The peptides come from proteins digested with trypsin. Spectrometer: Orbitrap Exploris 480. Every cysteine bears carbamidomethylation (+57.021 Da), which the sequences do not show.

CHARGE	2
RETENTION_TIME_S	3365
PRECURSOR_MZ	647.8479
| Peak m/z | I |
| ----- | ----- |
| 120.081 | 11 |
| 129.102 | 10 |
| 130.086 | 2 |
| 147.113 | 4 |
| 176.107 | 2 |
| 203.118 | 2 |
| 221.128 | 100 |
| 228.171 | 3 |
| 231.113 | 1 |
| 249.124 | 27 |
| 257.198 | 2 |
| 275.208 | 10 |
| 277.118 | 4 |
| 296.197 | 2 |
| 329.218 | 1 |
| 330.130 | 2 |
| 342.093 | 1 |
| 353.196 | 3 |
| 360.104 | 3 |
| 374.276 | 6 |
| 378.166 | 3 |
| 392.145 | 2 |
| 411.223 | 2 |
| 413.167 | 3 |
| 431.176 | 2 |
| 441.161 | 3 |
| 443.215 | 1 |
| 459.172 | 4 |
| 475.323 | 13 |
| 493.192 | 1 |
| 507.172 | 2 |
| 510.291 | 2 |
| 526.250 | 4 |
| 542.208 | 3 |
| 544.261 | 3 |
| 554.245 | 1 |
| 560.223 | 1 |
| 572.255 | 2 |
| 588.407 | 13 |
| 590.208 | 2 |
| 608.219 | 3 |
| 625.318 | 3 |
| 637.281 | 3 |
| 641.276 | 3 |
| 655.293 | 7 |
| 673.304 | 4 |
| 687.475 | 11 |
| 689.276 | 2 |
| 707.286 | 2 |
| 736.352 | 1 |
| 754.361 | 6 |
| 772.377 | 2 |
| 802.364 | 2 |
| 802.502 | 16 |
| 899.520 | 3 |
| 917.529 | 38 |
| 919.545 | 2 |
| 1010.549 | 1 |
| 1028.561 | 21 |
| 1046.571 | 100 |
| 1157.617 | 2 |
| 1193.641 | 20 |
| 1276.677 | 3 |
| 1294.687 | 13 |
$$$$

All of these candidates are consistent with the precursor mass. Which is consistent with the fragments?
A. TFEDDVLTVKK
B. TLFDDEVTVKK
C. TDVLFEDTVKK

A, that is, TFEDDVLTVKK. Ion types: b and y; matched: 15 for A, 5 for B and 5 for C.

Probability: 99%
Fragment annotation: 147.11 is y1 +K, 275.21 is y2 +K, 374.28 is y3 +V, 475.32 is y4 +T, 588.41 is y5 +L, 687.48 is y6 +V, 802.50 is y7 +D, 917.53 is y8 +D, 1046.57 is y9 +E, 1193.64 is y10 +F, 249.12 is b2 +TF, 378.17 is b3 +E, 493.19 is b4 +D, 608.22 is b5 +D, 707.29 is b6 +V, 129.10 is y1-H2O, 130.09 is y1-NH3, 257.20 is y2-H2O, 899.52 is y8-H2O, 1028.56 is y9-H2O, 231.11 is b2-H2O, 590.21 is b5-H2O, 689.28 is b6-H2O, 802.36 is b7-H2O, 221.13 is a2, 1294.69 is precursor, 228.17 is internal VK, 277.12 is internal FE, 329.22 is internal TVK, 330.13 is internal DDV, 342.09 is internal EDD-H2O, 360.10 is internal EDD, 392.15 is internal FED, 443.22 is internal DDVL, 459.17 is internal EDDV, 507.17 is internal FEDD, 120.08 is imm. F